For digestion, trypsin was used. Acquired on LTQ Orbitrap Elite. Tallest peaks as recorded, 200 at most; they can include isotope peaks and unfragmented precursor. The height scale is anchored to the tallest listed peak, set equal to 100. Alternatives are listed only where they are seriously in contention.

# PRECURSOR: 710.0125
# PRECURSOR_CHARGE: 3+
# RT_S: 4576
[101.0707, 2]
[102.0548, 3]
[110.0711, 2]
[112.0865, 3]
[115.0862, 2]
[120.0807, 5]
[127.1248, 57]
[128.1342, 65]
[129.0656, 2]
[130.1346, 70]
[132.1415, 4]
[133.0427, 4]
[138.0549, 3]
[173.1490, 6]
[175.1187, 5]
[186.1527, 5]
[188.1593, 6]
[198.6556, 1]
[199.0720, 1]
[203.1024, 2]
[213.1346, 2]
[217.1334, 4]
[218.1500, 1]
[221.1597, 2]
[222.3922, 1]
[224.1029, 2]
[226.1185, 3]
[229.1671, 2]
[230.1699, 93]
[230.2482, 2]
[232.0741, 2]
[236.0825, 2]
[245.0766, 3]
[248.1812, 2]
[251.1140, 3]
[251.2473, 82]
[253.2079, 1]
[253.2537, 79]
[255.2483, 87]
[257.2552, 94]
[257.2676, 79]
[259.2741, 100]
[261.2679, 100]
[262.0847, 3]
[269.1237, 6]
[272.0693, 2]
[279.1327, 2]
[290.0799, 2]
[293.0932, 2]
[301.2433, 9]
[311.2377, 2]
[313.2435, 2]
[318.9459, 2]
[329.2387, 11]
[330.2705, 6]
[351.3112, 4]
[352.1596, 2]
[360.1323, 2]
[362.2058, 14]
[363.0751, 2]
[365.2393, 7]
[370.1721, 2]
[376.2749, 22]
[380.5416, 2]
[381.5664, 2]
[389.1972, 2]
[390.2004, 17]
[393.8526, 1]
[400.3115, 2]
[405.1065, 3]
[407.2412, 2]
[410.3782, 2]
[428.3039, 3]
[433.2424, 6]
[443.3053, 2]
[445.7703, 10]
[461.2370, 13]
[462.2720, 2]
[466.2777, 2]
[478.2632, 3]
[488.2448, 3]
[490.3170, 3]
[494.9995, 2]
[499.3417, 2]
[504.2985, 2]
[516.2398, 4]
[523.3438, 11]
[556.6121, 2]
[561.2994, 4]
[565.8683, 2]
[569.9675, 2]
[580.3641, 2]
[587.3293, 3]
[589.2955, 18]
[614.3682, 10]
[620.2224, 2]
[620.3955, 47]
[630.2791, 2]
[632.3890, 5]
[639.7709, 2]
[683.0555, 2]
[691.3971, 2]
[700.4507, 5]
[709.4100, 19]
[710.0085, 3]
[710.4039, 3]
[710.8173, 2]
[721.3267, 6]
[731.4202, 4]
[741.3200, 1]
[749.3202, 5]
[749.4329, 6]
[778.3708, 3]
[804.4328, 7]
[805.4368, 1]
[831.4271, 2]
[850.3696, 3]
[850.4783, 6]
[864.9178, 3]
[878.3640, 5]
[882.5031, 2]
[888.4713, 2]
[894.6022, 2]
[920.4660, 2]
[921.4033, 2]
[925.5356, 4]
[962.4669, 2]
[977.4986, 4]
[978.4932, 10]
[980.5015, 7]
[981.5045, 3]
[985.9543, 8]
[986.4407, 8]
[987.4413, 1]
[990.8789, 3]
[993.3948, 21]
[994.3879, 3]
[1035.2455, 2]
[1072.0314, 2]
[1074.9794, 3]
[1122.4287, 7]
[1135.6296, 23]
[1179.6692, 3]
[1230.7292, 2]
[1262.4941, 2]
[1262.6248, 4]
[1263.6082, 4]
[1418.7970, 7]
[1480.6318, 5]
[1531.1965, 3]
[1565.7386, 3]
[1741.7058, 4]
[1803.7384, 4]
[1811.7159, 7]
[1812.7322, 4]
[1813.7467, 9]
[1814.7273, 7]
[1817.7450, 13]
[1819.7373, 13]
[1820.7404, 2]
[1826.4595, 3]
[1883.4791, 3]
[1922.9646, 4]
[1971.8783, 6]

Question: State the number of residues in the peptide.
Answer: It contains 13 residues.

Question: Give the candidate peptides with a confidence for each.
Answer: [TMT6plex]-C[Carbamidomethyl]AQC[Carbamidomethyl]EN[Deamidated]ERTEPFK[TMT6plex]
Chance of being right: 99%

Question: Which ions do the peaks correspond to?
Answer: 101.0707 is Q immonium, 102.0548 is E immonium, 112.0865 is R-NH3 immonium, 120.0807 is F immonium, 127.1248 is reporter, 128.1342 is reporter, 130.1346 is reporter, 133.0427 is C(cam) immonium, 230.1699 is tag ion, 362.2058 is a1, 376.2749 is y1, 390.2004 is b1, 433.2424 is a2, 461.2370 is b2, 523.3438 is y2, 561.2994 is a3, 589.2955 is b3, 620.3955 is y3, 639.7709 is b8²⁺, 710.0085 is p³⁺, 721.3267 is a4, 731.4202 is y4-H2O, 749.3202 is b4, 749.4329 is y4, 850.3696 is a5, 850.4783 is y5, 878.3640 is b5, 993.3948 is b6, 1122.4287 is b7, 1135.6296 is y7

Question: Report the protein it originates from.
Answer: Vitellogenin (MGAL_10B083961, A0A8B6F3S5), residues 235 to 247; the same sequence is also encoded elsewhere (other genes: 1).

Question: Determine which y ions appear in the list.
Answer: y1, y2, y3, y4, y5 and y7.

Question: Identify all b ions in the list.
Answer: b1, b2, b3, b4, b5, b6, b7 and b8.